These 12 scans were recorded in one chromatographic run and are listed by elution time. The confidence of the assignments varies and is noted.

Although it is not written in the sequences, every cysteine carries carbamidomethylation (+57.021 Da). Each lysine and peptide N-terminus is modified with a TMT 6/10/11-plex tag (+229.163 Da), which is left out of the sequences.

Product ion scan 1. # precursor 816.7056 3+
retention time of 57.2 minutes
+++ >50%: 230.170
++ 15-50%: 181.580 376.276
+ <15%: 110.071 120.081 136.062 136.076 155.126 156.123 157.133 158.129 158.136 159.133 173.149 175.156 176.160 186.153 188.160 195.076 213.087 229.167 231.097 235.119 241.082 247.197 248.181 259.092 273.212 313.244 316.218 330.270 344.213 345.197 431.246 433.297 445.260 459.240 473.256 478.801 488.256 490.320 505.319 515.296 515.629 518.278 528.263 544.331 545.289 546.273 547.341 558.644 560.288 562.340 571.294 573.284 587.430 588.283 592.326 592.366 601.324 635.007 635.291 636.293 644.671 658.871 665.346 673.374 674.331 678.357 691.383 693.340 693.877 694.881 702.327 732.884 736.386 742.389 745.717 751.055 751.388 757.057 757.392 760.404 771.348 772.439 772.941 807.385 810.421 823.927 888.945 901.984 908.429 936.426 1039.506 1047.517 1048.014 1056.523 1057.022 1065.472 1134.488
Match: DNSFNEES(ph)KS(ph)EEGK isolated at M+1
Confidence: near certain, 99%
Other possibilities: none
Taxon: Plasmodium falciparum
Labelled peaks: {"120.081": "imm(F)", "230.170": "intact tag", "345.197": "b1", "376.276": "y1", "431.246": "a2", "433.297": "y2", "459.240": "b2", "518.278": "a3", "528.263": "b3-H2O", "544.331": "y3-H2O", "546.273": "b3", "562.340": "y3", "665.346": "a4", "673.374": "y4-H2O", "691.383": "y4", "693.340": "b4", "760.404": "y5-H3PO4", "807.385": "b5", "908.429": "a6", "936.426": "b6", "1065.472": "b7", "1134.488": "b8-H3PO4"}

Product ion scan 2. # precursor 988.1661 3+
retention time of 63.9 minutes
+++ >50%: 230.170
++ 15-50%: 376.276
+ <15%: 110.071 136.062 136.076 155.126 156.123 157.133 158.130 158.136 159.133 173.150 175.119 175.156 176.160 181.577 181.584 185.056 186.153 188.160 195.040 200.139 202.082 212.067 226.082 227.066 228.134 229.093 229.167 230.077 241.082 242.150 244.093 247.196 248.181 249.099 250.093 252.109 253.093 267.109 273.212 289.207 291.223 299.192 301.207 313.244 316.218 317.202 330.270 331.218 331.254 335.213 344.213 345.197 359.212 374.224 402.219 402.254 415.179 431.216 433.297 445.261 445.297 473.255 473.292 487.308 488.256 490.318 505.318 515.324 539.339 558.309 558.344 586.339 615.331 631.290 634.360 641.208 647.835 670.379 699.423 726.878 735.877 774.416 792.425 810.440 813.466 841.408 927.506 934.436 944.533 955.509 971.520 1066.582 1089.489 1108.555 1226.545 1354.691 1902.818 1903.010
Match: DGAIINNRPSS(ph)DEEYKEEK isolated at M+1
Confidence: toss-up, 40%
Other possibilities: DGAIINNRPS(ph)SDEEYKEEK isolated at M+1 (long shot, 30%); DGAIINNRPSSDEEY(ph)KEEK isolated at M+1 (long shot, 30%)
The doubt is over which residue is modified.
Taxon: Plasmodium falciparum
Labelled peaks, taking the likeliest candidate: {"136.076": "imm(Y)", "230.170": "intact tag", "242.150": "int. GAI", "317.202": "a1", "345.197": "b1", "374.224": "a2", "376.276": "y1", "402.219": "b2", "445.261": "a3", "473.255": "b3", "487.308": "y2-H2O", "505.318": "y2", "558.344": "a4", "586.339": "b4", "634.360": "y3", "699.423": "b5", "813.466": "b6", "927.506": "b7", "1066.582": "b8-NH3"}

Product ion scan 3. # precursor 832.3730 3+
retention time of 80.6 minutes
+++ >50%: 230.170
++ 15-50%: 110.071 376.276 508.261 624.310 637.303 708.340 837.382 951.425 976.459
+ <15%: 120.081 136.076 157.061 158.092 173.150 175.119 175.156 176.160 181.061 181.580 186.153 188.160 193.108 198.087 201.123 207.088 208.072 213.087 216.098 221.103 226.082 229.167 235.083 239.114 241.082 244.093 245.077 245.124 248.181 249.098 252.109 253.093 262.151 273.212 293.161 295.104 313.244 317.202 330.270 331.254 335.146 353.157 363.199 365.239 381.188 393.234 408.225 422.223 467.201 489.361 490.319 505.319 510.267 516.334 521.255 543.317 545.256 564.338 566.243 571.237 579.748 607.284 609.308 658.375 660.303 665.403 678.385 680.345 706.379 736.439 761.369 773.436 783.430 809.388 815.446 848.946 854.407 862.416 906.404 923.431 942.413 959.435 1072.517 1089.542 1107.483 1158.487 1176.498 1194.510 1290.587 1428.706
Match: YDEAENSS(ph)SLLNTHNFTSR isolated at M+1
Confidence: toss-up, 50%
Other possibilities: YDEAENS(ph)SSLLNTHNFTSR isolated at M+1 (long shot, 25%); YDEAENSSS(ph)LLNTHNFTSR isolated at M+1 (long shot, 25%)
The doubt is over which residue is modified.
Taxon: Plasmodium falciparum
Labelled peaks, taking the likeliest candidate: {"110.071": "imm(H)", "120.081": "imm(F)", "136.076": "imm(Y)", "158.092": "y1-NH3", "175.119": "y1", "198.087": "int. NT-H2O", "201.123": "int. SL", "216.098": "int. NT", "221.103": "int. TH-H2O", "226.082": "int. EN-H2O", "230.170": "intact tag", "239.114": "int. TH", "244.093": "int. EN", "245.077": "int. DE", "245.124": "y2-NH3", "252.109": "int. HN", "262.151": "y2", "335.146": "int. NTH-H2O", "353.157": "int. NTH", "363.199": "y3", "365.239": "a1", "381.188": "y6(2+)", "393.234": "b1", "467.201": "int. NTHN", "508.261": "b2", "510.267": "y4", "607.284": "y5-NH3", "609.308": "a3", "624.310": "y5", "637.303": "b3", "680.345": "a4", "708.340": "b4", "761.369": "y6", "809.388": "a5", "837.382": "b5", "862.416": "y7", "923.431": "a6", "951.425": "b6", "959.435": "y8-NH3", "976.459": "y8", "1072.517": "y9-NH3", "1089.542": "y9", "1107.483": "b8-H3PO4", "1194.510": "b9-H3PO4"}

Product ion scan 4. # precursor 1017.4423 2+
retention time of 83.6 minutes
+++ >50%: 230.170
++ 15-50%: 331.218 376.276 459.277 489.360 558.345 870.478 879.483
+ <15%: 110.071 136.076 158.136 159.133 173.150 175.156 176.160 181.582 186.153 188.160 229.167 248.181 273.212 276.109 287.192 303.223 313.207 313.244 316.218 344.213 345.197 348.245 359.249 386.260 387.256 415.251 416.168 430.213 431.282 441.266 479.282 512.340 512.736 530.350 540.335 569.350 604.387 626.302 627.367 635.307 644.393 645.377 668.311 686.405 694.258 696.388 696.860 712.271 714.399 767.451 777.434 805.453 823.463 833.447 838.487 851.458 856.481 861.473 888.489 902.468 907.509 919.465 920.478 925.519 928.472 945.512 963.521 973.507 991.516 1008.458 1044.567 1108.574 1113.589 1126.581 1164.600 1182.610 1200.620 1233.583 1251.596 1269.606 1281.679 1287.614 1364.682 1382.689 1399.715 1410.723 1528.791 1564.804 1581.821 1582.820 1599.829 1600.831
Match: TQVS(ph)S(ph)HS(ph)AYDLK
Confidence: long shot, 30%
Other possibilities: none
Labelled peaks: {"110.071": "imm(H)", "136.076": "imm(Y)", "230.170": "intact tag", "303.223": "a1", "331.218": "b1", "359.249": "y1-NH3", "376.276": "y1", "431.282": "a2", "441.266": "b2-H2O", "459.277": "b2", "489.360": "y2", "530.350": "a3", "540.335": "b3-H2O", "558.345": "b3", "604.387": "y3", "627.367": "b4-H3PO4", "767.451": "y4", "838.487": "y5", "907.509": "y6-H3PO4", "1044.567": "y7-H3PO4"}

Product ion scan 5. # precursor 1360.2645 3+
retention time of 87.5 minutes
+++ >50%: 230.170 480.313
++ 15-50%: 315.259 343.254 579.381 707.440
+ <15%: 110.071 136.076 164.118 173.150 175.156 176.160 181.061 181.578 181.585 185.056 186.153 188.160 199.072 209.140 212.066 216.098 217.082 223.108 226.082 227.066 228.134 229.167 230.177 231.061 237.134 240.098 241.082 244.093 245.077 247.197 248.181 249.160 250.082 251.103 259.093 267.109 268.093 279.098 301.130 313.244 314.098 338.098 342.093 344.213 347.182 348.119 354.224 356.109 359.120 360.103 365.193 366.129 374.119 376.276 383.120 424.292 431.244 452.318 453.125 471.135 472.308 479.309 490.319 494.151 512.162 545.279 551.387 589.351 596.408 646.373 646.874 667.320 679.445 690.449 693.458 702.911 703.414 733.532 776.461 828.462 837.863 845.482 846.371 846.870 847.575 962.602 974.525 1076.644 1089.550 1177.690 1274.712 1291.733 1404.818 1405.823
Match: IHVQS(ph)S(ph)EDENEDDEEYDSYINTNDNKK isolated at M+1
Confidence: long shot, 20%
Other possibilities: IHVQSS(ph)EDENEDDEEY(ph)DSYINTNDNKK isolated at M+1 (long shot, 15%); IHVQS(ph)SEDENEDDEEY(ph)DSYINTNDNKK isolated at M+1 (long shot, 15%); IHVQSS(ph)EDENEDDEEYDS(ph)YINTNDNKK isolated at M+1 (long shot, 15%)
The doubt is over which residue is modified.
Labelled peaks, taking the likeliest candidate: {"110.071": "imm(H)", "136.076": "imm(Y)", "209.140": "int. HV-CO", "216.098": "int. NT", "217.082": "int. ED-CO", "223.108": "int. SY-CO", "226.082": "int. EN-H2O", "227.066": "int. ED-H2O", "228.134": "int. VQ", "230.170": "intact tag", "231.061": "int. DD", "237.134": "int. HV", "241.082": "int. EE-H2O", "244.093": "int. EN", "245.077": "int. ED", "251.103": "int. SY", "259.093": "int. EE", "279.098": "int. YD", "315.259": "a1", "342.093": "int. EDD-H2O", "343.254": "b1", "348.119": "int. YDS-H2O", "354.224": "b4(2+)", "356.109": "int. EDE-H2O", "359.120": "int. DEN", "360.103": "int. EDD", "365.193": "int. HVQ", "366.129": "int. YDS", "374.119": "int. EDE", "376.276": "y1", "424.292": "y3(2+)", "452.318": "a2", "472.308": "int. NK", "480.313": "b2", "551.387": "a3", "579.381": "b3", "589.351": "y6(2+)", "646.373": "y7(2+)", "646.874": "y7(2+) isotope", "679.445": "a4", "702.911": "y8(2+)", "703.414": "y8(2+) isotope", "707.440": "b4", "733.532": "y2", "776.461": "b5-H3PO4", "847.575": "y3", "962.602": "y4", "1076.644": "y5", "1177.690": "y6", "1274.712": "y7-NH3", "1291.733": "y7", "1404.818": "y8", "1405.823": "y8 isotope"}

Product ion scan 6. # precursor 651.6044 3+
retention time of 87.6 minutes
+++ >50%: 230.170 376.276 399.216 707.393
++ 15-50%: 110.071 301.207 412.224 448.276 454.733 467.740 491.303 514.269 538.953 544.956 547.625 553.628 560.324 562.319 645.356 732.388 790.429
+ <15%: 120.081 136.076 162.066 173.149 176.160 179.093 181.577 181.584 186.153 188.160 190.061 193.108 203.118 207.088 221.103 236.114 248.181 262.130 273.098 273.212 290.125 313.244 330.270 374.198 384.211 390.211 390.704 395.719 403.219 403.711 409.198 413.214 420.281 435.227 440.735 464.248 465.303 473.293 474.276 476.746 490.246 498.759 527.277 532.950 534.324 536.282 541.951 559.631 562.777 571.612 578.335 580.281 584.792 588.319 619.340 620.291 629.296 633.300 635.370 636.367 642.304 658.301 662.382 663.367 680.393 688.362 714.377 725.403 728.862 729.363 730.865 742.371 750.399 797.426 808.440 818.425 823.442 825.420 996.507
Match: AFNTS(ph)HT(ph)FS(ph)DK
Confidence: very likely, 85%
Other possibilities: none
Precursor mass error: -0.6 ppm
Taxon: Plasmodium falciparum
Labelled peaks: {"110.071": "imm(H)", "120.081": "imm(F)", "230.170": "intact tag", "273.212": "a1", "301.207": "b1", "376.276": "y1", "420.281": "a2", "435.227": "b6-H3PO4(2+)", "448.276": "b2", "473.293": "y2-H2O", "474.276": "y2-NH3", "491.303": "y2", "534.324": "a3", "560.324": "y3-H3PO4", "562.319": "b3", "635.370": "a4", "645.356": "b4-H2O", "658.301": "y3", "663.367": "b4", "707.393": "y4-H3PO4", "732.388": "b5-H3PO4"}

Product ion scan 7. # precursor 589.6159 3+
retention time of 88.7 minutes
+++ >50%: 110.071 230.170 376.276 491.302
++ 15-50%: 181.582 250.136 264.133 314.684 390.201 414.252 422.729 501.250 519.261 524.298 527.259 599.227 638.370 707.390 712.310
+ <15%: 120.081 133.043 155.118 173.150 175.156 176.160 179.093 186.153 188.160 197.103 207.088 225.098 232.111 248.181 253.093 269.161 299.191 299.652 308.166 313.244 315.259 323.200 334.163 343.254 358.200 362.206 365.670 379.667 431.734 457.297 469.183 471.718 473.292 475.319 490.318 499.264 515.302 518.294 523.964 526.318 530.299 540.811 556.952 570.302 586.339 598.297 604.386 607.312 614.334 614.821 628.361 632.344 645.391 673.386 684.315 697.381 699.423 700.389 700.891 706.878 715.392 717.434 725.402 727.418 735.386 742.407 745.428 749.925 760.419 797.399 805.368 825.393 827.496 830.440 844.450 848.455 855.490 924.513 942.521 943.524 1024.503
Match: INS(ph)FS(ph)LSHDK isolated at M+1
Confidence: very likely, 95%
Other possibilities: none
Taxon: Plasmodium falciparum
Labelled peaks: {"110.071": "imm(H)", "120.081": "imm(F)", "230.170": "intact tag", "314.684": "y3(2+)", "315.259": "a1", "343.254": "b1", "358.200": "y4(2+)", "376.276": "y1", "457.297": "b2", "473.292": "y2-H2O", "491.302": "y2", "526.318": "b3-H3PO4", "628.361": "y3", "673.386": "b4-H3PO4", "697.381": "y4-H2O", "715.392": "y4"}

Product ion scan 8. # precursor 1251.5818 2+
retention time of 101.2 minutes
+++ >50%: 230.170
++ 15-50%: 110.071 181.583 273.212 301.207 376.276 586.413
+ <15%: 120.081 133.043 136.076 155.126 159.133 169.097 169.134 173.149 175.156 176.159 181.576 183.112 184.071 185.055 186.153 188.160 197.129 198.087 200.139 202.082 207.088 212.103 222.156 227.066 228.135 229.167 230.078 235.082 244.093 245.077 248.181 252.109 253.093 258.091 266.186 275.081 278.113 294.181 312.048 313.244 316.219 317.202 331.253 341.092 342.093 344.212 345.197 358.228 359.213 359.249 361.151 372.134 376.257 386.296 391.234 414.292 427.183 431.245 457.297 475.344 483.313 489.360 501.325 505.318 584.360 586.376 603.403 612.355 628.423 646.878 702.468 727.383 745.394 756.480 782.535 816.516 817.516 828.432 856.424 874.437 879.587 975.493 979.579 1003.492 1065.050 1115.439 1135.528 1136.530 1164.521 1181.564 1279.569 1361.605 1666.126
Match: AIS(ph)EDEFCNM(ox)YNVQVK isolated at M+1
Confidence: likely, 70%
Other possibilities: AISEDEFCNM(ox)Y(ph)NVQVK isolated at M+1 (long shot, 25%)
The doubt is over which residue is modified.
Taxon: Plasmodium falciparum
Labelled peaks, taking the likeliest candidate: {"120.081": "imm(F)", "133.043": "imm(C(cam))", "136.076": "imm(Y)", "230.170": "intact tag", "273.212": "a1", "301.207": "b1", "359.249": "y1-NH3", "376.276": "y1", "386.296": "a2", "414.292": "b2", "475.344": "y2", "483.313": "b3-H3PO4", "586.376": "y3-NH3", "603.403": "y3", "612.355": "b4-H3PO4", "702.468": "y4", "727.383": "b5-H3PO4", "816.516": "y5", "817.516": "y5 isotope", "856.424": "b6-H3PO4", "979.579": "y6", "1003.492": "b7-H3PO4"}

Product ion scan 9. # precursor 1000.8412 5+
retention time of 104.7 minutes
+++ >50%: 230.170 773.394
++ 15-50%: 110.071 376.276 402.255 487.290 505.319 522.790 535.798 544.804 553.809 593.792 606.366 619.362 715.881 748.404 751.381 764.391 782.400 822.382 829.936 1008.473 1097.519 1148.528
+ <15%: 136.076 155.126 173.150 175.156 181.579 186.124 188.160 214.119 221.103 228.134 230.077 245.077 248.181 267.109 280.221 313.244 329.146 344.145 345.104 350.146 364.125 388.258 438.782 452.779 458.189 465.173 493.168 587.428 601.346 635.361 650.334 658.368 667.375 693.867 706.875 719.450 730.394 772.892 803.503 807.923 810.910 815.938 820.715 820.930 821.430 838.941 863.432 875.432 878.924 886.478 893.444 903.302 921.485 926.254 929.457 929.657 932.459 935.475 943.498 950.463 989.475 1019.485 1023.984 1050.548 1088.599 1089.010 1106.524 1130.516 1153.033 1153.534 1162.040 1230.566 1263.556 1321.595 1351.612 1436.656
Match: KSETS(ph)DINDDLINVDM(ox)HEFS(ph)NNEKDES(ph)SDENEK
Confidence: very likely, 85%
Other possibilities: KSETS(ph)DINDDLINVDM(ox)HEFS(ph)NNEKDESS(ph)DENEK (long shot, 5%)
The doubt is over which residue is modified.
Precursor mass error: +0.1 ppm
Taxon: Plasmodium falciparum
Labelled peaks, taking the likeliest candidate: {"110.071": "imm(H)", "186.124": "int. NV-CO", "214.119": "int. NV", "228.134": "int. IN", "230.077": "int. ND", "230.170": "intact tag", "245.077": "int. DE", "267.109": "int. HE", "329.146": "int. NVD", "344.145": "int. DDL", "345.104": "int. NDD", "376.276": "y1", "402.255": "b3(2+)", "452.779": "b4(2+)", "458.189": "int. DIND", "487.290": "b5-H3PO4(2+)", "505.319": "y2", "544.804": "b6-H3PO4(2+)", "587.428": "b1", "593.792": "b6(2+)", "601.346": "y3-H2O", "619.362": "y3", "650.334": "b7(2+)", "658.368": "b8-H3PO4(2+)", "715.881": "b9-H3PO4(2+)", "730.394": "y4-H2O", "748.404": "y4", "773.394": "b10-H3PO4(2+)", "803.503": "b3", "810.910": "y10-H3PO4(2+)", "822.382": "b10(2+)", "829.936": "b11-H3PO4(2+)", "863.432": "y5", "875.432": "y11-H3PO4(2+)", "878.924": "b11(2+)", "886.478": "b12-H3PO4(2+)", "932.459": "y6-H2O", "935.475": "b12(2+)", "943.498": "b13-H3PO4(2+)", "950.463": "y6", "989.475": "y13-H3PO4(2+)", "1019.485": "y7-H3PO4", "1050.548": "b15-H3PO4(2+)", "1088.599": "b6-H3PO4", "1148.528": "y8-H3PO4", "1263.556": "y9-H3PO4"}

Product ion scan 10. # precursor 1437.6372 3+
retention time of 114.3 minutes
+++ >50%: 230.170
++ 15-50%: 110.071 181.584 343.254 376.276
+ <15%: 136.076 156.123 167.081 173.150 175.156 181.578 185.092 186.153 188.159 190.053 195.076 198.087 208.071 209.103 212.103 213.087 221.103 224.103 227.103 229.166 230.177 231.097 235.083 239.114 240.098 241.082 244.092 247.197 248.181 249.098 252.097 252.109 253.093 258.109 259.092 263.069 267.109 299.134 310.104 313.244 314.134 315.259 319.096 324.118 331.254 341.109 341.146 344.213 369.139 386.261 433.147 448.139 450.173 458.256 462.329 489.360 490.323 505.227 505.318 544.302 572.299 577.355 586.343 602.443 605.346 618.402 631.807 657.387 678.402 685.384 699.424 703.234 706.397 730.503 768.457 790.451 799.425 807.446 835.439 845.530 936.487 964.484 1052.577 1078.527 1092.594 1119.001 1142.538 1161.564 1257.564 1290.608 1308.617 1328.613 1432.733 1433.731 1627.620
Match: IFSEEENTEVES(ph)AENNHTNS(ph)LNPNESCDQIIK isolated at M+1
Confidence: long shot, 30%
Other possibilities: IFSEEENTEVESAENNHT(ph)NS(ph)LNPNESCDQIIK isolated at M+1 (long shot, 25%); IFSEEENTEVES(ph)AENNHT(ph)NSLNPNESCDQIIK isolated at M+1 (long shot, 20%); IFSEEENT(ph)EVESAENNHTNS(ph)LNPNESCDQIIK isolated at M+1 (long shot, 5%)
The doubt is over which residue is modified.
Labelled peaks, taking the likeliest candidate: {"110.071": "imm(H)", "230.170": "intact tag", "315.259": "a1", "341.146": "int. PNE", "343.254": "b1", "376.276": "y1", "462.329": "a2", "489.360": "y2", "490.323": "b2", "577.355": "b3", "602.443": "y3", "678.402": "a4", "703.234": "int. PNESCD", "706.397": "b4", "730.503": "y4", "807.446": "a5", "835.439": "b5", "845.530": "y5", "936.487": "a6", "964.484": "b6", "1078.527": "b7", "1092.594": "y7", "1161.564": "b8-H2O", "1290.608": "b9-H2O", "1308.617": "b9", "1432.733": "y10", "1433.731": "y10 isotope"}

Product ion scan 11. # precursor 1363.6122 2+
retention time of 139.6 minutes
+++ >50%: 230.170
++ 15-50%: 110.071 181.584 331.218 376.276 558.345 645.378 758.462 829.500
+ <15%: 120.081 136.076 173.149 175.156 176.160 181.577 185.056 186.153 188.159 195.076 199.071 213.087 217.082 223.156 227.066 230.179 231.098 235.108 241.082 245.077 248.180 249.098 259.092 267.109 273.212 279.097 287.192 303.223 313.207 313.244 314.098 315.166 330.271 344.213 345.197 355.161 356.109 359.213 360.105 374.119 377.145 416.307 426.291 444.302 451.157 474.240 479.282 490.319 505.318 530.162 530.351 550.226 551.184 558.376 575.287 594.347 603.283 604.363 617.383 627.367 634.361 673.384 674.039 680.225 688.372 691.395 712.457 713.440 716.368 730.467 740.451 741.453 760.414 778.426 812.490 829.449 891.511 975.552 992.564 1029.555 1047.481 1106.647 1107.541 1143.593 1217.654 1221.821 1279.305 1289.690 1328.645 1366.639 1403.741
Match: TINSIAYIS(ph)DNS(ph)S(ph)ISSNNK
Confidence: very likely, 95%
Other possibilities: none
Precursor mass error: +1.6 ppm
Taxon: Plasmodium falciparum
Labelled peaks: {"136.076": "imm(Y)", "230.170": "intact tag", "303.223": "a1", "315.166": "int. INS", "331.218": "b1", "376.276": "y1", "416.307": "a2", "426.291": "b2-H2O", "444.302": "b2", "490.319": "y2", "530.351": "a3", "558.345": "b3", "604.363": "y3", "617.383": "a4", "627.367": "b4-H2O", "645.378": "b4", "673.384": "y4-H2O", "691.395": "y4", "730.467": "a5", "740.451": "b5-H2O", "758.462": "b5", "760.414": "y5-H2O", "778.426": "y5", "829.500": "b6", "891.511": "y6", "992.564": "b7", "1289.690": "b10-H3PO4", "1403.741": "b11-H3PO4"}

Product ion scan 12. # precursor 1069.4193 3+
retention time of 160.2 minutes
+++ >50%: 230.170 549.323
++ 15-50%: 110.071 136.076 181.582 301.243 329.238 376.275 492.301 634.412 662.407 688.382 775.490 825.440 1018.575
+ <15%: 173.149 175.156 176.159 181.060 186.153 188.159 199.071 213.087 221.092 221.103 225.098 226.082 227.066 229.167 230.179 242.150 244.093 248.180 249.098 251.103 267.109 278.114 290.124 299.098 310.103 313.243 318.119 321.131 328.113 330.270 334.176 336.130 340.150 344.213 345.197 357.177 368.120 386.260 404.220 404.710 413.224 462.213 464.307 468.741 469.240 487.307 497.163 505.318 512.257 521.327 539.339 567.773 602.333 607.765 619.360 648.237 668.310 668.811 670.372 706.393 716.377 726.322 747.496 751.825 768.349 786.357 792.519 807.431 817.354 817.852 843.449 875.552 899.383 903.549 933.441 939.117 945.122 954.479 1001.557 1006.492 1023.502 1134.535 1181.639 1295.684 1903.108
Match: VYGILQDYNS(ph)DS(ph)NES(ph)EHS(ph)NEK
Confidence: very likely, 90%
Other possibilities: none
Precursor mass error: -0.4 ppm
Taxon: Plasmodium falciparum
Labelled peaks: {"110.071": "imm(H)", "136.076": "imm(Y)", "221.092": "int. YG", "230.170": "intact tag", "242.150": "int. LQ", "244.093": "int. QD", "249.098": "int. EH-H2O", "267.109": "int. EH", "278.114": "int. YN", "301.243": "a1", "329.238": "b1", "334.176": "int. YGI", "357.177": "int. LQD", "376.275": "y1", "413.224": "y5-H3PO4(2+)", "462.213": "y5(2+)", "464.307": "a2", "487.307": "y2-H2O", "492.301": "b2", "505.318": "y2", "521.327": "a3", "549.323": "b3", "602.333": "y3-NH3", "619.360": "y3", "634.412": "a4", "662.407": "b4", "688.382": "y4-H3PO4", "747.496": "a5", "768.349": "y4-H2O", "775.490": "b5", "786.357": "y4", "825.440": "y5-H3PO4", "875.552": "a6", "903.549": "b6", "954.479": "y6-H3PO4", "1001.557": "b7-NH3", "1018.575": "b7", "1181.639": "b8", "1295.684": "b9"}

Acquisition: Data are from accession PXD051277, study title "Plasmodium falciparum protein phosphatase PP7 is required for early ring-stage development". The sample analysed here came from Plasmodium falciparum 3D7. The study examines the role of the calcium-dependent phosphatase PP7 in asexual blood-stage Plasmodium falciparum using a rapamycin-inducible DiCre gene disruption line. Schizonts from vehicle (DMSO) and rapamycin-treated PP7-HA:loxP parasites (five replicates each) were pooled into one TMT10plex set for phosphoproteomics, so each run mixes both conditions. Sample conditions: strain: 3D7 DiCre PP7-HA:loxP; material: schizonts (saponin-lysed parasite pellet); medium: RPMI 1640 with Albumax II in human erythrocytes; extract: SMOAC phosphopeptide enrichment, basic reversed-phase fractionation; tmt channels: vehicle (DMSO) vs rapamycin-induced PP7 disruption, 5 each; fraction: fraction 4. For digestion, trypsin was used. Fragment spectra were generated by HCD and measured on Orbitrap Eclipse.